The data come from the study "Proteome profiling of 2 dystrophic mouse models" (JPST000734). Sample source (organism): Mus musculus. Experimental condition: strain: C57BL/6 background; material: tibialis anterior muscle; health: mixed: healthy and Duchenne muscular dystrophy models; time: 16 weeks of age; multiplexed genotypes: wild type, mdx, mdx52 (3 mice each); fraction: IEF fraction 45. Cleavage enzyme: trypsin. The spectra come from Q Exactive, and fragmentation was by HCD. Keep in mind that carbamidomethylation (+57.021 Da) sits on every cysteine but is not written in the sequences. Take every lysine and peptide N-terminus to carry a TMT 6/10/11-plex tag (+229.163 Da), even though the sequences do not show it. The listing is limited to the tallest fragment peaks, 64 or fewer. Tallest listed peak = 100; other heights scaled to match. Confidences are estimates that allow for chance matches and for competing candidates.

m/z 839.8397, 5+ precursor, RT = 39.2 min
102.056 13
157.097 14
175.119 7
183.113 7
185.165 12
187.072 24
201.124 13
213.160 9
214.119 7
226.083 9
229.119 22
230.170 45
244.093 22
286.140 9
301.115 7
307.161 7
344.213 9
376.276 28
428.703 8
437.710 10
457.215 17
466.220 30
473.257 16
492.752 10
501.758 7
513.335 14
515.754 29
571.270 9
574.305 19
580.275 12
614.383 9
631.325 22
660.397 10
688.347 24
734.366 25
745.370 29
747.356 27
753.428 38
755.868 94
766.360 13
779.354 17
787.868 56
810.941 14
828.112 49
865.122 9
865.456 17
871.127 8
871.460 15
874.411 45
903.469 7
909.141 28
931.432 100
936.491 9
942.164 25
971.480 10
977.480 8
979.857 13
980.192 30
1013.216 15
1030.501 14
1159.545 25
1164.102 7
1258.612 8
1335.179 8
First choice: NETGGGEGVEVLVNEPYEKDDGEKGQYTHK, 99%
Elemental formula: C171[13C]16H292N42[15N]4O62 | Precursor mass error: +2.2 ppm | Matched intensity: 63% | Backbone bonds with an ion: 21 of 29 | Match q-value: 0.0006 | Protein match: Phosphatidylinositol transfer protein alpha isoform (Pitpna, P53810) | Position in protein: 32-61 | Species: Mus musculus
Annotation: 931.432 b8; 828.112 y15+++; 230.170 whole tag; 874.411 b7; 753.428 y9++; 980.192 y19+++ iso1; 745.370 b6; 376.276 y1; 909.141 y17+++; 1159.545 b10; 942.164 y18+++; 688.347 b5; 187.072 int(GE); 631.325 b4; 244.093 int(NE); 229.119 int(VE); 574.305 b3; 473.257 b2; 871.460 y16+++ iso1; 157.097 int(GV); 810.941 y10++; 513.335 y2; 1030.501 b9; 979.857 y19+++; 201.124 int(VE-CO); 102.056 E immonium; 185.165 int(VL-CO); 660.397 y7++; 286.140 int(EGV); 213.160 int(VL); 344.213 b1; 614.383 y3; 226.083 int(NE-H2O); 1258.612 b11; 977.480 int(PYEKDD); 871.127 y16+++; 301.115 int(GGGE); 214.119 int(VN)